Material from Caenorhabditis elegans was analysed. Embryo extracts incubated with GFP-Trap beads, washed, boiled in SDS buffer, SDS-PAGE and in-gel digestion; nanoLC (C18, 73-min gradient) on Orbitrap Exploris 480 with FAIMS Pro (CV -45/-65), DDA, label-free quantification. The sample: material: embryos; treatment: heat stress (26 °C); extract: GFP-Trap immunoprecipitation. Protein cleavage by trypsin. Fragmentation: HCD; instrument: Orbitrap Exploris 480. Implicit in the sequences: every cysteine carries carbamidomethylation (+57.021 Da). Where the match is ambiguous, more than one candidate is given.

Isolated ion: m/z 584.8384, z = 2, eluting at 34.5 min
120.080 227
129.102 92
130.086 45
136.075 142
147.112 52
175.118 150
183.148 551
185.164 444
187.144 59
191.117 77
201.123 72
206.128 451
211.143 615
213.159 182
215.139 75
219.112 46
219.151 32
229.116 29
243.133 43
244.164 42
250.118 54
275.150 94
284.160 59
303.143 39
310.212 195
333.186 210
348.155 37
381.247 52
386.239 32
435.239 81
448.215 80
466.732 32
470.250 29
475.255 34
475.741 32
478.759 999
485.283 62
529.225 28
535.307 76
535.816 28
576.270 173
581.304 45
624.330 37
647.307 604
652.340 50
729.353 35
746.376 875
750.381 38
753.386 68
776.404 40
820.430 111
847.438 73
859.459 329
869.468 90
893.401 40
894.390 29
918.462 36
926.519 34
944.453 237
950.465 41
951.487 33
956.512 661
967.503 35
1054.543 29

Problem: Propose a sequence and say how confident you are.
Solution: VLPLVAQDGTR
Estimated probability: 0.99
Lower-ranked matches: none

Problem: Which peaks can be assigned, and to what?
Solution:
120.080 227 unknown
129.102 92 unknown
130.086 45 unknown
136.075 142 unknown
147.112 52 unknown
175.118 150 y1
183.148 551 internal LP-CO
185.164 444 a2
187.144 59 unknown
191.117 77 unknown
201.123 72 unknown
206.128 451 unknown
211.143 615 internal LP
213.159 182 b2
215.139 75 unknown
219.112 46 unknown
219.151 32 unknown
229.116 29 unknown
243.133 43 unknown
244.164 42 unknown
250.118 54 unknown
275.150 94 unknown
284.160 59 unknown
303.143 39 unknown
310.212 195 b3
333.186 210 y3
348.155 37 unknown
381.247 52 internal PLVA
386.239 32 unknown
435.239 81 unknown
448.215 80 y4
466.732 32 unknown
470.250 29 y9-NH3++
475.255 34 unknown
475.741 32 unknown
478.759 999 y9++
485.283 62 unknown
529.225 28 unknown
535.307 76 y10++
535.816 28 unknown
576.270 173 y5
581.304 45 unknown
624.330 37 internal PLVAQD
647.307 604 y6
652.340 50 unknown
729.353 35 y7-NH3
746.376 875 y7
750.381 38 unknown
753.386 68 unknown
776.404 40 unknown
820.430 111 unknown
847.438 73 unknown
859.459 329 y8
869.468 90 unknown
893.401 40 unknown
894.390 29 unknown
918.462 36 unknown
926.519 34 unknown
944.453 237 unknown
950.465 41 unknown
951.487 33 unknown
956.512 661 y9
967.503 35 unknown
1054.543 29 unknown